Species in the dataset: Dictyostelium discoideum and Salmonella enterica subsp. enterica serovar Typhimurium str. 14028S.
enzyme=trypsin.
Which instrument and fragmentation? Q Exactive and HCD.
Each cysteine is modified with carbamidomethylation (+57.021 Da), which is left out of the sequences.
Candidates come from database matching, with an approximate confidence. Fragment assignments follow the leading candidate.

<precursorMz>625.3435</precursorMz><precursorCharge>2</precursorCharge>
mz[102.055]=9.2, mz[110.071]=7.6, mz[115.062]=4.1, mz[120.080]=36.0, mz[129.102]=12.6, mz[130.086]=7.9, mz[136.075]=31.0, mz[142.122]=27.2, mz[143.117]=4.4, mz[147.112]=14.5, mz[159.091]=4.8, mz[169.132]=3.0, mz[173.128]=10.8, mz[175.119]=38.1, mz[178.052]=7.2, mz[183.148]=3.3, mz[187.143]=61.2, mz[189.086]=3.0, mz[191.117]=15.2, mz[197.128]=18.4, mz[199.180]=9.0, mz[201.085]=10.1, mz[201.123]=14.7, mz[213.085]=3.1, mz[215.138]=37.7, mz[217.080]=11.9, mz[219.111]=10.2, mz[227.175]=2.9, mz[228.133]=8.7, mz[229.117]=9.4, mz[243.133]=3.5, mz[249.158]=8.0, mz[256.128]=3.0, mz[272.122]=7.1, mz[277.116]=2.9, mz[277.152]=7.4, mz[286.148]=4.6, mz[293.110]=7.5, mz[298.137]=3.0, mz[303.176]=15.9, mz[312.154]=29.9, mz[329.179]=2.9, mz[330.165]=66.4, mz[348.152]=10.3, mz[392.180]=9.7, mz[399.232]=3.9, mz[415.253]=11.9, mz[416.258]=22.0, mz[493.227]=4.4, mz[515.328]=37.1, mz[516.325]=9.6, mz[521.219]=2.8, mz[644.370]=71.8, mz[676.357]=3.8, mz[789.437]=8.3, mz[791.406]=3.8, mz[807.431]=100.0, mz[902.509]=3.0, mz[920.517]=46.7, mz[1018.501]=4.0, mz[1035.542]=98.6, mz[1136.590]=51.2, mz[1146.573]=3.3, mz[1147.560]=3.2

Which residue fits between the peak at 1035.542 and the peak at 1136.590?
Gap: 101.048 | Match: threonine (T) | Residue mass: 101.048

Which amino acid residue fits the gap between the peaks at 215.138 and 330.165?
Peak-to-peak difference 115.027; matches aspartate (D), residue mass 115.027.

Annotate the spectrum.
175.12 = y1; 303.18 = y2; 416.26 = y3; 515.33 = y4; 644.37 = y5; 807.43 = y6; 920.52 = y7; 1035.54 = y8; 1136.59 = y9; 215.14 = b2; 330.17 = b3; 286.15 = y2-NH3; 399.23 = y3-NH3; 902.51 = y7-H2O; 197.13 = b2-H2O; 312.15 = b3-H2O; 187.14 = a2; 189.09 = int. TD-CO; 201.12 = int. DL-CO; 217.08 = int. TD; 229.12 = int. DL; 249.16 = int. LY-CO; 277.15 = int. LY; 293.11 = int. YE; 392.18 = int. DLY; 493.23 = int. TDLY; 521.22 = int. DLYE; 102.06 = E immonium; 136.08 = Y immonium

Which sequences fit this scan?
* ITDLYEVLQR, 99%

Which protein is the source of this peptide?
Vacuolar proton translocating ATPase 100 kDa subunit (vatM, Q54E04, Dictyostelium discoideum), residues 279 to 288.

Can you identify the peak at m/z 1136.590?
The signal at m/z 1136.590 is annotated y9: the last 9 residues (TDLYEVLQR), charge 1+.

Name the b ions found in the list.
b2 and b3.